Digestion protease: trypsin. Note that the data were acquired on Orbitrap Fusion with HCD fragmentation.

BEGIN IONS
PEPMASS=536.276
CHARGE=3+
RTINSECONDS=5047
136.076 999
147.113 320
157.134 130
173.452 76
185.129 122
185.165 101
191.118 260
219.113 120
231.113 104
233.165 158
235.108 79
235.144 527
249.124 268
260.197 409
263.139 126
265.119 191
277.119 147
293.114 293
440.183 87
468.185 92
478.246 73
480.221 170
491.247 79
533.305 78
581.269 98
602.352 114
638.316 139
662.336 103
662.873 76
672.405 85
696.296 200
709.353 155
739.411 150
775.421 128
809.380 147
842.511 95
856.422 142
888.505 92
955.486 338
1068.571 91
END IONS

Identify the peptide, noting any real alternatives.
VYEFISEHNLDLK
Confidence: confident, 99%

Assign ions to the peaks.
136.076 = immonium Y, 147.113 = y1, 235.144 = a2, 249.124 = EF-CO internal, 260.197 = y2, 263.139 = b2, 265.119 = YE-CO internal, 277.119 = EF internal, 293.114 = YE internal, 440.183 = YEF internal, 468.185 = SEHN internal, 478.246 = y8^2, 480.221 = HNLD internal, 602.352 = y5, 739.411 = y6, 955.486 = y8, 1068.571 = y9

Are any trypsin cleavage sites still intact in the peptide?
Zero.

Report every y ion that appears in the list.
y1, y2, y5, y6, y8 and y9.